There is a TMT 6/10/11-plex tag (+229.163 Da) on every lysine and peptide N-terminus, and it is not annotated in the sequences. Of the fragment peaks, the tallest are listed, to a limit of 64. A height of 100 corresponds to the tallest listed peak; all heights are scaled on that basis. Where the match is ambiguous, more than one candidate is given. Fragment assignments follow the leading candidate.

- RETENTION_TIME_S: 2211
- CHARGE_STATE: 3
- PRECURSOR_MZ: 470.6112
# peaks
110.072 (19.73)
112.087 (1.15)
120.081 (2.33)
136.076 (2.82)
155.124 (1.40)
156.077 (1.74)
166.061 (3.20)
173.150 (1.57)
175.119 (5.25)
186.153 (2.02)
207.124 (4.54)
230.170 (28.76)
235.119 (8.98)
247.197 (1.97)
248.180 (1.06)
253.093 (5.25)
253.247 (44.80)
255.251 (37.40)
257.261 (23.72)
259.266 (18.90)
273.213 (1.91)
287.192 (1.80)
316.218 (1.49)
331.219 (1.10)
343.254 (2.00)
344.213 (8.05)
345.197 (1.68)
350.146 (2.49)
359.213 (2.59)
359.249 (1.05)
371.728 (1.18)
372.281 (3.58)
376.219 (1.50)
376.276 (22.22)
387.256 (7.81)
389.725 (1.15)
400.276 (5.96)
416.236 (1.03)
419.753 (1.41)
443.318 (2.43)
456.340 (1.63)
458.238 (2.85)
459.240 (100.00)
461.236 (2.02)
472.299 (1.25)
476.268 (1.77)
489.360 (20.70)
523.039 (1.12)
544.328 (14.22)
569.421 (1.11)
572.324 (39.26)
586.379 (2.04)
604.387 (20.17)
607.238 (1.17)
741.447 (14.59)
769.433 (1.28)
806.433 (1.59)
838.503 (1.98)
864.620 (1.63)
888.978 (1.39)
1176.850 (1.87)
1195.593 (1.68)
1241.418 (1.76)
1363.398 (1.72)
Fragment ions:
* 459.24 = b2
* 572.32 = b3
* 230.17 = cleaved tag
* 376.28 = y1
* 489.36 = y2
* 604.39 = y3
* 110.07 = Imm-H
* 741.45 = y4
* 544.33 = a3
* 235.12 = internal PH
* 344.21 = b1
* 253.09 = internal HD
* 207.12 = internal PH-CO
* 350.15 = internal PHD
* 586.38 = y3-H2O
* 461.24 = b6²⁺
* 838.50 = y5
* 806.43 = b5
* 316.22 = a1
* 419.75 = y5²⁺
* 359.25 = y1-NH3
Best hit: NDIPHDLK
Confidence: 99%
Precursor error: +2.7 ppm
Intensity explained: 61%
Bonds covered: 7 of 7
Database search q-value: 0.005
Taxon: Pisum sativum
Neutral mass: 1408.812 Da

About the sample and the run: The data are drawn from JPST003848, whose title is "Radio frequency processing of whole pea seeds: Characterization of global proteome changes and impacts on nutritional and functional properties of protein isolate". Species: Lathyrus oleraceus subsp. oleraceus. The peptides come from proteins digested with trypsin. The experiment used Q Exactive as its mass spectrometer.